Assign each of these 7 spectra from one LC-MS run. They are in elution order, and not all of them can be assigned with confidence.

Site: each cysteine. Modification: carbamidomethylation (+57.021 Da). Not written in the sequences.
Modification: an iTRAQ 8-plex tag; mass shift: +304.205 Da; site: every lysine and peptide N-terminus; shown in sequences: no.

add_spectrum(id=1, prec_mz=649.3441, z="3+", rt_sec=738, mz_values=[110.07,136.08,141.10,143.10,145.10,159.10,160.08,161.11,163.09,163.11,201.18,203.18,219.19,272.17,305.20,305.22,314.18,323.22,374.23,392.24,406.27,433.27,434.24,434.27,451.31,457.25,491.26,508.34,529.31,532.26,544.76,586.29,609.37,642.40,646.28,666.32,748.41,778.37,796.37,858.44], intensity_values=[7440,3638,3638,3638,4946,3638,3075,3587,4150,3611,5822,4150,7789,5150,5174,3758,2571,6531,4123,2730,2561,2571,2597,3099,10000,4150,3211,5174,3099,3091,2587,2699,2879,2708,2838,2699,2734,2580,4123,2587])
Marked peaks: 110.07: immonium H, 392.24: b1, 529.31: y5, 544.76: b7^2, 642.40: y6
Ranking: {"SVHTEDDESLSLPGR": 0.70}

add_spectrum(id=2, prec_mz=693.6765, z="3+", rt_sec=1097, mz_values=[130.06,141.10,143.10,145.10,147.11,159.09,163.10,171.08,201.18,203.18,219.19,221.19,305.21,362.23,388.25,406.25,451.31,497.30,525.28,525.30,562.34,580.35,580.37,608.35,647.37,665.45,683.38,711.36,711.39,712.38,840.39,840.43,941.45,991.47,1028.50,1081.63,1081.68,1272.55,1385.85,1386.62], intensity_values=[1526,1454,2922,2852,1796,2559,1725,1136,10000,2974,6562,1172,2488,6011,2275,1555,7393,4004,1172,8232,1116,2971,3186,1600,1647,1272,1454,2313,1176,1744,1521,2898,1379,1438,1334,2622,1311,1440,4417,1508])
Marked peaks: 159.09: immonium W, 362.23: b1, 451.31: y1, 497.30: a2, 525.30: b2, 562.34: y2-H2O, 580.37: y2, 683.38: a3, 711.39: b3, 840.43: b4, 1028.50: b6, 1272.55: b8, 1386.62: b9
Ranking: {"GYWETSEDNIEK": 0.99}
Precursor mass error: -16.4 ppm

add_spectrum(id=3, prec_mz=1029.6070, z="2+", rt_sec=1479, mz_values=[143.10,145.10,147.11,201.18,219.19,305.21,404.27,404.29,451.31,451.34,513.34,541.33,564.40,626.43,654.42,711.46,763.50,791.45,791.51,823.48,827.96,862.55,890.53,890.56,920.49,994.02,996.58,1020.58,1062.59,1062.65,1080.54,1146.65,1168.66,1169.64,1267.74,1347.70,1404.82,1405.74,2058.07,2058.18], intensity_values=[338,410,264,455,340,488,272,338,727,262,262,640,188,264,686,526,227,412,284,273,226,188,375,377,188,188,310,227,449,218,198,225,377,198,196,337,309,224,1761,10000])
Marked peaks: 305.21: intact tag, 451.31: y1, 513.34: a2, 564.40: y2, 626.43: a3, 654.42: b3, 711.46: y3, 827.96: y12^2, 862.55: a5, 890.56: b5, 1020.58: parent-H2O^2, 1062.59: b7, 1168.66: y8, 1267.74: y9, 2058.18: parent
Ranking: {"VHLHVGDAVDFLK": 0.99}
Precursor mass error: +5.4 ppm

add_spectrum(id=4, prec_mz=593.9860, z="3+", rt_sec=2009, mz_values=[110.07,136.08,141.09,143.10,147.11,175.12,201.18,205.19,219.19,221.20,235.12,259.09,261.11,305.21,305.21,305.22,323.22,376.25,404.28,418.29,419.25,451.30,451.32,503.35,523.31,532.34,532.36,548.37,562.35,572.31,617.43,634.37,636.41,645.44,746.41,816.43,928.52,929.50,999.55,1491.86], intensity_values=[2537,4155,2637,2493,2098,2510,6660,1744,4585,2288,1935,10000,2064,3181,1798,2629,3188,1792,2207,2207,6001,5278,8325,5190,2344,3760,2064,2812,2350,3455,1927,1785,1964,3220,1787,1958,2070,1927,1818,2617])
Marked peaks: none made
Ranking: no confident match

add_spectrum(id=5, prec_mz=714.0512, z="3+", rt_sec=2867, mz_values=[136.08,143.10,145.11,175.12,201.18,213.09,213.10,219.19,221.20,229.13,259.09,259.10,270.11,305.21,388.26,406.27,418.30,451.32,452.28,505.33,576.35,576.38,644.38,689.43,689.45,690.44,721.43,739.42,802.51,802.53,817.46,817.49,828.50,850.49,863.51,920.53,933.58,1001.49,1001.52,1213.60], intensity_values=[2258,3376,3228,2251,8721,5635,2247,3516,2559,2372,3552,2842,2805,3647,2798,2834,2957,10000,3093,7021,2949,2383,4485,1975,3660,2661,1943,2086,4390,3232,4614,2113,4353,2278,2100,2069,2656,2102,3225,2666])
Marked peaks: 175.12: y1, 305.21: intact tag, 452.28: b1, 644.38: y5, 721.43: b4-H2O, 739.42: b4, 828.50: y7, 1001.52: b6, 1213.60: b8
Ranking: {"FVTSFDPDVIAIQEVR": 0.90}
Precursor mass error: -9.4 ppm

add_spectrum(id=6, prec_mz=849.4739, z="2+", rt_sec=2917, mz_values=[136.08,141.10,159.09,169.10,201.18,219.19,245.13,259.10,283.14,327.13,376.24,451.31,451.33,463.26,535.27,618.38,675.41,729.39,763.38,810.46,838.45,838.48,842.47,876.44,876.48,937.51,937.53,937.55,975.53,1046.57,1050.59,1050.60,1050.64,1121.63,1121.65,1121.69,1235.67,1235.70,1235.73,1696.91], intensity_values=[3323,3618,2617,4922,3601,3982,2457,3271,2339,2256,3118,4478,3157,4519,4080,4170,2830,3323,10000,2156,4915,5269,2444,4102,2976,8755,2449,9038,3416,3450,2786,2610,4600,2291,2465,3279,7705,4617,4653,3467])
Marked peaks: none made
Ranking: no peptide assigned

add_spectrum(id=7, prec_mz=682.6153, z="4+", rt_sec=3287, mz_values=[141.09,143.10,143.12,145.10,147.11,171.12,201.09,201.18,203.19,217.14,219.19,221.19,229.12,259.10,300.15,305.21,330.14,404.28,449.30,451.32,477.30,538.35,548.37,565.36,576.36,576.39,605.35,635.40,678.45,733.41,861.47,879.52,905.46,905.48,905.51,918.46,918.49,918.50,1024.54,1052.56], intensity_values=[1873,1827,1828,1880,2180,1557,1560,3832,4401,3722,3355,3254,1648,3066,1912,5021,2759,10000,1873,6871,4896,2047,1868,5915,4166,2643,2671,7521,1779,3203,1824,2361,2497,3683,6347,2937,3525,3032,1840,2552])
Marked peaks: 300.15: GLE internal, 330.14: SNQ internal, 404.28: b1, 451.32: y1, 565.36: y2, 605.35: b3, 678.45: y3, 733.41: b4, 861.47: b5, 905.51: y14^2, 918.50: b6
Ranking: {"VSNQQGLEAAVEATAEFLNK": 0.90}
Precursor mass error: -13.9 ppm

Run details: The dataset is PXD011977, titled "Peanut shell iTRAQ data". Species: Arachis hypogaea. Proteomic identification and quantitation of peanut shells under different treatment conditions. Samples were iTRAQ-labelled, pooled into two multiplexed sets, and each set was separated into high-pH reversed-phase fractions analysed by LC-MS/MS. Sample details: run type: fraction series; material: shell; extract: high-pH reversed-phase peptide fraction; itraq channels: mixed treatment conditions. The enzyme used for digestion was trypsin. Acquisition was done on TripleTOF 5600.